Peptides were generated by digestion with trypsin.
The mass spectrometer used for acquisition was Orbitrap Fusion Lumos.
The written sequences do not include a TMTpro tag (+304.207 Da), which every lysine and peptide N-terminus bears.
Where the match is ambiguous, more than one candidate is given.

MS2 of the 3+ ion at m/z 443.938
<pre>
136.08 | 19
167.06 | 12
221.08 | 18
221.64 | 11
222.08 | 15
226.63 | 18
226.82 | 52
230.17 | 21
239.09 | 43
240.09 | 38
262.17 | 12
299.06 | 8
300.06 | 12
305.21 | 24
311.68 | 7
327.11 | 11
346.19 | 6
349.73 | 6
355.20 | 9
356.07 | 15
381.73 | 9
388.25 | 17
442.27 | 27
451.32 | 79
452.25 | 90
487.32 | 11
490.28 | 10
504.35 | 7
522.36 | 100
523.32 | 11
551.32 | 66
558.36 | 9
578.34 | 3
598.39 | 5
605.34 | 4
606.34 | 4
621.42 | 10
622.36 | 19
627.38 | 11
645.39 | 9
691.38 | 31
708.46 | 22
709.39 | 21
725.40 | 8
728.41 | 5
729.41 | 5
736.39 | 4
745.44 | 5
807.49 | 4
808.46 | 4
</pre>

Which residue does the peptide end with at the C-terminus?
K, lysine.

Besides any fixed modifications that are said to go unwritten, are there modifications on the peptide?
Yes, modified as follows: oxidation on M1.

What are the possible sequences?
M[Oxidation]VASVAK
How sure: firm, 99%

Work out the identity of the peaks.
y2 522.36
b1 452.25
y1 451.32
b2 551.32
b4-H2O 691.38
tag ion 305.21
y4 708.46
b4 709.39
b3 622.36
a2 523.32
b2-CH4SO 487.32
y3 621.42
b4-CH4SO 645.39
b3-CH4SO 558.36
y2-H2O 504.35
b5 808.46